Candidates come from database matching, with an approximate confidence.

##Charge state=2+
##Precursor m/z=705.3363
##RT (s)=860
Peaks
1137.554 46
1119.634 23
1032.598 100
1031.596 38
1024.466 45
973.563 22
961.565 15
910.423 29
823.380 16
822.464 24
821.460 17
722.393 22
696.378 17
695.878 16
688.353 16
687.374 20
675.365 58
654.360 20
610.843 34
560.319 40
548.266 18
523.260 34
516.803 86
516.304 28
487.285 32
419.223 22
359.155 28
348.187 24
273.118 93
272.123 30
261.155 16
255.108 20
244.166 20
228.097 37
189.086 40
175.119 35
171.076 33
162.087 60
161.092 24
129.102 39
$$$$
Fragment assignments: y3 +GGK (261.155), y4 +S (348.187), y5 +A (419.223), y6 +E (548.266), y9 +SFQ (910.423), y10 +N (1024.466), y11 +L (1137.554), b2 +(cam)-SQ (273.118), y1-H2O (129.102), b2-H2O (255.108)
Possible sequences:
1. (cam)-SQLNSFQEASGGK	about even, 55%
Measured neutral mass: 1408.658 Da

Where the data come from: Sample organism: Arabidopsis thaliana. Sample conditions: material: anthers; time: flower stage 12-15; extract: immunoprecipitate. The protease used was trypsin. Tandem mass spectra were obtained on LTQ by means of HCD fragmentation.